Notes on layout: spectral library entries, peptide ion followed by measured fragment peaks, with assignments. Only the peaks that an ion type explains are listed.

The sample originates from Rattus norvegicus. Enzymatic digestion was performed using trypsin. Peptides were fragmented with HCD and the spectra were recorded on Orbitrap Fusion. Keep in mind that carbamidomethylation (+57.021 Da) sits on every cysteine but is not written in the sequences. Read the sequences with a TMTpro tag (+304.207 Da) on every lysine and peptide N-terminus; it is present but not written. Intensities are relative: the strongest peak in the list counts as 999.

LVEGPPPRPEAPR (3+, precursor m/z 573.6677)
```
1056.56 190 = y10-NH3
999.54 121 = y9-NH3
902.48 305 = y8-NH3
805.43 258 = y7-NH3
703.43 595 = b4
688.90 181 = b10++
646.41 268 = b3
569.30 462 = y5
537.30 999 = y10++
517.37 423 = b2
508.79 240 = y9++
451.75 127 = y8-NH3++
418.30 648 = b1
390.30 271 = a1
343.21 768 = y3
305.21 258 = whole tag
272.17 193 = y2
255.15 255 = y2-NH3
175.12 653 = y1
158.09 131 = y1-NH3
155.08 180 = int GP
```
How sure: 99%

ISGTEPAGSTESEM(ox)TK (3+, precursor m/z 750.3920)
```
980.52 81 = y6-CH4SO
960.53 92 = b7
851.48 225 = y5-CH4SO
792.44 999 = b5
774.43 161 = b5-H2O
764.45 166 = a5
663.40 257 = b4
645.39 187 = b4-H2O
635.41 305 = a4
562.35 191 = b3
552.37 96 = y2
534.36 573 = a3
505.33 191 = b2
451.32 505 = y1
418.30 502 = b1
390.30 128 = a1
318.13 131 = int STE
305.21 290 = whole tag
300.12 103 = int STE-H2O
226.12 247 = int PAG
169.10 178 = int PA
141.10 124 = int PA-CO
```
How sure: 90%